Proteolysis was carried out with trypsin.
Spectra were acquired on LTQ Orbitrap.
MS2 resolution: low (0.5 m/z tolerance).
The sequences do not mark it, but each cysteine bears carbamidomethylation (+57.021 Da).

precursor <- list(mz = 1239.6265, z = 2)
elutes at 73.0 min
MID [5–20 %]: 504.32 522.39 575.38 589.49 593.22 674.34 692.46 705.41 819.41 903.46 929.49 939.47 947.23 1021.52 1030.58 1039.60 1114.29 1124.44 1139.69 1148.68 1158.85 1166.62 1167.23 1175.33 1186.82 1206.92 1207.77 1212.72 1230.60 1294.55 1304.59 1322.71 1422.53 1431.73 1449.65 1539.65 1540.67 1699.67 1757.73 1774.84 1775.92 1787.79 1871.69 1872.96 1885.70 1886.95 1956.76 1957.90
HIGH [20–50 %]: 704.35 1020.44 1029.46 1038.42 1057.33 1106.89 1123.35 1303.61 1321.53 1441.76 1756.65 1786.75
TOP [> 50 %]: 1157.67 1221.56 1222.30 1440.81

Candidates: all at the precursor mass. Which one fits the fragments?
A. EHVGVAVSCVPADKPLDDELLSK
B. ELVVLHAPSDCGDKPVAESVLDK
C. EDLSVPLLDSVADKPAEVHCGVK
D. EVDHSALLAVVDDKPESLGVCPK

Chosen: A (EHVGVAVSCVPADKPLDDELLSK).

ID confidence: 0.99
Fragment assignments:
504.32,b5-H2O
522.39,b5
575.38,b6-H2O
589.49,y5
593.22,b6
674.34,b7-H2O
692.46,b7
704.35,y6
705.41,y6 13C
819.41,y7
939.47,b9
1020.44,b10-H2O
1021.52,b10-H2O 13C
1029.46,y9
1030.58,y9 13C
1038.42,b10
1039.60,b10 13C
1106.89,y21^2
1139.69,y10-H2O
1157.67,y10
1158.85,y10 13C
1175.33,y22^2
1230.60,precursor-H2O^2
1303.61,b13-H2O
1304.59,b13-H2O 13C
1321.53,b13
1322.71,b13 13C
1431.73,b14-H2O
1440.81,y13
1441.76,y13 13C
1449.65,b14
1539.65,y14
1540.67,y14 13C
1699.67,y15
1774.84,b17
1775.92,b17 13C
1786.75,y16
1787.79,y16 13C